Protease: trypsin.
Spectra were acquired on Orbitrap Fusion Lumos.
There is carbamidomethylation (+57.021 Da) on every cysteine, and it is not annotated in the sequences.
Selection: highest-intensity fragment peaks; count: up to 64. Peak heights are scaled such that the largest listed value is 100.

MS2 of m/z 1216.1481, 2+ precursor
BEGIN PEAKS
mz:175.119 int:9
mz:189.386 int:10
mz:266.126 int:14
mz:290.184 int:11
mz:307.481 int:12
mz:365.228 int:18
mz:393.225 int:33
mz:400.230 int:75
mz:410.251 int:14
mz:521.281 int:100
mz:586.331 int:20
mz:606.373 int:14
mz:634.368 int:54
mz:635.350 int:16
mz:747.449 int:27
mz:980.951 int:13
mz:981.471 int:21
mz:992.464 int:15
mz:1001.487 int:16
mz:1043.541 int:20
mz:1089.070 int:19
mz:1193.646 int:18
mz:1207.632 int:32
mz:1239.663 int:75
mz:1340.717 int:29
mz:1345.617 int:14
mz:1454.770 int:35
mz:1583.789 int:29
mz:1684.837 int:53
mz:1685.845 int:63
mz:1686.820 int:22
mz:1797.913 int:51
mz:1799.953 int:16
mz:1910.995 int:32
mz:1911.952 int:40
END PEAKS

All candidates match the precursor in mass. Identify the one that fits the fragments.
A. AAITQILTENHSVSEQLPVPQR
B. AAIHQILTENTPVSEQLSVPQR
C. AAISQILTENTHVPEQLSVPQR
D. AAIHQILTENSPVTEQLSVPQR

Chosen: B (AAIHQILTENTPVSEQLSVPQR). Matched b and y ions by option: 3 for A, 15 for B, 3 for C and 13 for D.

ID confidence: 99%
Fragment annotation: y1 175.119 | internal-HQ 266.126 | a4 365.228 | b4 393.225 | y3 400.230 | b5 521.281 | y5 586.331 | a6 606.373 | b6 634.368 | b7 747.449 | y9 1043.541 | precursor-NH3(2+) 1207.632 | y11 1239.663 | y12 1340.717 | y13 1454.770 | y14 1583.789 | y15 1684.837 | y15 iso1 1685.845 | y16 1797.913 | y17 1910.995